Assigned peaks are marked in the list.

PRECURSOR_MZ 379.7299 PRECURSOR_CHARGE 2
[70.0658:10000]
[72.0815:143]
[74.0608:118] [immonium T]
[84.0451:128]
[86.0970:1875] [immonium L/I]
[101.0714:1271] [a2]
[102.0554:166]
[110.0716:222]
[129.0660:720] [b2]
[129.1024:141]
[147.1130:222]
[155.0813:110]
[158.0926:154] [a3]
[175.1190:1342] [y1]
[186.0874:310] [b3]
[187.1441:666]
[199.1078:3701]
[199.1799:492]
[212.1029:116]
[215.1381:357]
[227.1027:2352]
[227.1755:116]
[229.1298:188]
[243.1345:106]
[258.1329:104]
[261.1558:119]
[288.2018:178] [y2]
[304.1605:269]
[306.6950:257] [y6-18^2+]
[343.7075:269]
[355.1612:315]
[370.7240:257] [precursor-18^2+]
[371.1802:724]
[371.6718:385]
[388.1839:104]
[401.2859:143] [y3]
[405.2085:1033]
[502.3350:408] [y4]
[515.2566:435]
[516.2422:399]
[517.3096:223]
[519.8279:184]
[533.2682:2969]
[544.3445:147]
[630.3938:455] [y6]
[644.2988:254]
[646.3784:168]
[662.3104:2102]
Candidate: GAGATLLR [99%]
Elemental formula: C32H59N11O10 | Monoisotopic mass: 757.4446 Da | Mass error: +0.8 ppm | Share of listed intensity explained: 20% | Bonds covered: 6 of 7 | Protein match: Congested-like trachea protein (PSYICH_LOCUS4585, A0A9P0GB69) | Organism: Psylliodes chrysocephalus | Precursor neutral mass: 757.445 Da | Order not fixed by the main ion series: G1-A2

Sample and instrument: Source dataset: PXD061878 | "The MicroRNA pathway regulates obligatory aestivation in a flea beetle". The sample analysed here came from Psylliodes chrysocephalus. Conditions of this sample: material: whole body, adult females (pool of 4). The enzyme used for digestion was trypsin. Instrument = Q Exactive; fragmentation = HCD.